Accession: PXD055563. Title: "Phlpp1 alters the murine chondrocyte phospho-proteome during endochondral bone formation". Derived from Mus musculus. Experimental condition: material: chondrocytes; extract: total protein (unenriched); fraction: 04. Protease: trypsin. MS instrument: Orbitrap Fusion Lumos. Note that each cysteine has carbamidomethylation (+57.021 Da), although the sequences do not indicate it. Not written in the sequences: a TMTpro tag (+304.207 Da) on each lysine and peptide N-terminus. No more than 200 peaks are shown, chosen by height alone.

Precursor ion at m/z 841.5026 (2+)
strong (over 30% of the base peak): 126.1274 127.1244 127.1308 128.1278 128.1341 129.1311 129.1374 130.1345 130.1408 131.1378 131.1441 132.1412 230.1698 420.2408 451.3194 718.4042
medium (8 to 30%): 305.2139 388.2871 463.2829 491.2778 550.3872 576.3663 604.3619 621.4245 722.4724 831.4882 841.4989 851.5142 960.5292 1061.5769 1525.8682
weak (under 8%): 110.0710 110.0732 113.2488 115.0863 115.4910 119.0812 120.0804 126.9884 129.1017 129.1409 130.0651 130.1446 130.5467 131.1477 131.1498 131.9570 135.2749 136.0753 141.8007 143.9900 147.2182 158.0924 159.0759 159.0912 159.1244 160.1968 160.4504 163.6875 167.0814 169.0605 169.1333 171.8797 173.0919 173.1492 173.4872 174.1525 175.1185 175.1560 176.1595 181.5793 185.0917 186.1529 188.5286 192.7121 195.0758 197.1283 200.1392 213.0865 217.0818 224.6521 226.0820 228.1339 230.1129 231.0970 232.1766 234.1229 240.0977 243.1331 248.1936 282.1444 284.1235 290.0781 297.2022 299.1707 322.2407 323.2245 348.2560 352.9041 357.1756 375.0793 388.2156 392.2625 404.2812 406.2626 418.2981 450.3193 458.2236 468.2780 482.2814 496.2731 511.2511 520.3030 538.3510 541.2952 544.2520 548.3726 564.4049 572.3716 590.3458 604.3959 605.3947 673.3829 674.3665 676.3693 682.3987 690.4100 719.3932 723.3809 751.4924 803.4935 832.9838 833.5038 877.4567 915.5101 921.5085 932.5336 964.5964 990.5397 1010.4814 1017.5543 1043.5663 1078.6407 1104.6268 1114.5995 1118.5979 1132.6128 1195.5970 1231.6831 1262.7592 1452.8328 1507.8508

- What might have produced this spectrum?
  {"DALNIETAVK": "almost certain, 99%"}

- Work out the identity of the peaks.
  126.1274	reporter
127.1244	reporter
127.1308	reporter
128.1278	reporter
128.1341	reporter
129.1311	reporter
129.1374	reporter
129.1409	reporter
130.1345	reporter
130.1408	reporter
130.1446	reporter
131.1378	reporter
131.1441	reporter
131.1477	reporter
131.1498	reporter
132.1412	reporter
173.0919	internal TA
200.1392	internal LN-CO
213.0865	internal ET-H2O
228.1339	internal LN
231.0970	internal ET
243.1331	internal IE
299.1707	internal ALN
305.2139	tag ion
357.1756	internal NIE
420.2408	b1
451.3194	y1
458.2236	internal NIET
463.2829	a2
491.2778	b2
550.3872	y2
576.3663	a3
604.3619	b3
604.3959	y3-NH3
621.4245	y3
690.4100	a4
718.4042	b4
722.4724	y4
803.4935	a5
831.4882	b5
832.9838	p-NH3 2+
833.5038	y5-H2O
841.4989	p 2+
851.5142	y5
932.5336	a6
960.5292	b6
964.5964	y6
1043.5663	b7-H2O
1061.5769	b7
1078.6407	y7
1104.6268	a8
1114.5995	b8-H2O
1132.6128	b8
1231.6831	b9
1262.7592	y9